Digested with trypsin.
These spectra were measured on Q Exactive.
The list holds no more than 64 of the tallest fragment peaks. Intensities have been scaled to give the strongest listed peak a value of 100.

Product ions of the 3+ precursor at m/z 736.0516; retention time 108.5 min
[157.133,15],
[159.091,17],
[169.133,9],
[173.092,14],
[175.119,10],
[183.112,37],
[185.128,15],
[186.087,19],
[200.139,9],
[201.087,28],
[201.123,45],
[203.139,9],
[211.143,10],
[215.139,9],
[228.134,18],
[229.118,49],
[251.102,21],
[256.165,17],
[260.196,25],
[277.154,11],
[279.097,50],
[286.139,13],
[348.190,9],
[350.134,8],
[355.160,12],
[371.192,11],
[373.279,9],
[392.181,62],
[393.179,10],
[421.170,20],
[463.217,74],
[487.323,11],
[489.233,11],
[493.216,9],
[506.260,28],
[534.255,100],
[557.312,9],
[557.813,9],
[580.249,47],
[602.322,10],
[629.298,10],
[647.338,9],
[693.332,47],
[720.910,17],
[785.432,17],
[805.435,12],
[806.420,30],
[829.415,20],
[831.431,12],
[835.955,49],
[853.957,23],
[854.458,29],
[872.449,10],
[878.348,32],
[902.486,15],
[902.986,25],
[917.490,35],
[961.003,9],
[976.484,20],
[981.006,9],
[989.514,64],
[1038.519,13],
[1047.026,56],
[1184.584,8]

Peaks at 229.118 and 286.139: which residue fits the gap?
The difference is 57.021, which corresponds to glycine (G), residue mass 57.021.

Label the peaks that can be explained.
{"a2": 201.123, "b2": 229.118, "y2": 260.196, "b3": 286.139, "b4-18": 355.160, "y3": 373.279, "y4": 487.323, "y12(2+)": 720.910, "y13(2+)": 785.432, "y14(2+)": 835.955, "y15(2+)": 917.490, "y16(2+)": 961.003, "y17-17(2+)": 981.006, "y17(2+)": 989.514, "y18-17(2+)": 1038.519, "y18(2+)": 1047.026}

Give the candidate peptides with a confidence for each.
LDGSYTEAIRQNEELNLLK (confidence 0.99)

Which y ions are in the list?
y2, y3, y4, y12, y13, y14, y15, y16, y17 and y18.

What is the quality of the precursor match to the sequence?
The error is +2.4 ppm, given a calculated m/z of 736.0499.

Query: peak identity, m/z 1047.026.
m/z 1047.026 is identified as y18(2+), representing the last 18 residues (DGSYTEAIRQNEELNLLK), charge 2+.